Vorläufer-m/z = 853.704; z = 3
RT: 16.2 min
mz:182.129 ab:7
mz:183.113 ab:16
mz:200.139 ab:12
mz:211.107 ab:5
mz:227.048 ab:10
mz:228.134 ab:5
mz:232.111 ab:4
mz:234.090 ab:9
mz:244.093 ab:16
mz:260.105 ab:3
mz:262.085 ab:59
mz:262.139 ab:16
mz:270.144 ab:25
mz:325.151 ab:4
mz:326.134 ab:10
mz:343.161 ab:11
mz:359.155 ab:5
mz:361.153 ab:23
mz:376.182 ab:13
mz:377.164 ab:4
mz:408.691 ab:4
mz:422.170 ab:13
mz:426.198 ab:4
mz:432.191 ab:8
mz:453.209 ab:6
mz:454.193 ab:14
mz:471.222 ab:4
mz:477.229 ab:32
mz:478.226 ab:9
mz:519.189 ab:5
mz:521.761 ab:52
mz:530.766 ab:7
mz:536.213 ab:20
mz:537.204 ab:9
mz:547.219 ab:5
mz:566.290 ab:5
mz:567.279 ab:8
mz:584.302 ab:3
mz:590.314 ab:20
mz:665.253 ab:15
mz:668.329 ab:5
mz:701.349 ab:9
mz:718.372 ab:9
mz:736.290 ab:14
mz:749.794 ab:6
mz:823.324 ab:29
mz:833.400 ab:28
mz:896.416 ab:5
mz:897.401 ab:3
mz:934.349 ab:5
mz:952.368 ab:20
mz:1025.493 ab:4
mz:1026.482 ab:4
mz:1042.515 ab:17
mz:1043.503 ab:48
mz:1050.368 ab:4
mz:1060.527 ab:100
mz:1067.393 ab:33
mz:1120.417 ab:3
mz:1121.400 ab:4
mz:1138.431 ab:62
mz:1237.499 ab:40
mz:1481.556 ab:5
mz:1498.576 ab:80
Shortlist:
  VNEVTEFAK[+43.0058]TC[+57.0215]VADESAENC[+57.0215]DK (95%)
Chemical formula: C103H163N29O43S2 | Share of listed intensity explained: 50% | Backbone bonds with an ion: 12 of 21 | Protein match: Albumin (ALB, P02768) | Protein positions: 67-88 | Order not shown by the fragments: V1-E3, V4-K9, T10-C11, D21-K22
Ions assigned: 262.139 -> y(2)+, 422.170 -> y(3)+, 536.213 -> y(4)+, 665.253 -> y(5)+, 736.290 -> y(6)+, 823.324 -> y(7)+, 952.368 -> y(8)+, 1067.393 -> y(9)+, 1138.431 -> y(10)+, 1237.499 -> y(11)+, 1498.576 -> y(13)+, 749.794 -> y(13)++, 343.161 -> b(3)+, 519.189 -> y(4)-NH3+, 934.349 -> y(8)-H2O+, 1050.368 -> y(9)-NH3+, 1120.417 -> y(10)-H2O+, 1121.400 -> y(10)-NH3+, 1481.556 -> y(13)-NH3+, 325.151 -> b(3)-H2O+, 326.134 -> b(3)-NH3+, 232.111 -> int C[+57.0215]V-CO, 234.090 -> int TC[+57.0215]-CO, 244.093 -> int NE, 260.105 -> int C[+57.0215]V, 262.085 -> int TC[+57.0215], 361.153 -> int TC[+57.0215]V, 432.191 -> int TC[+57.0215]VA

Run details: Sample species: Homo sapiens. Ion dissociation was performed by HCD.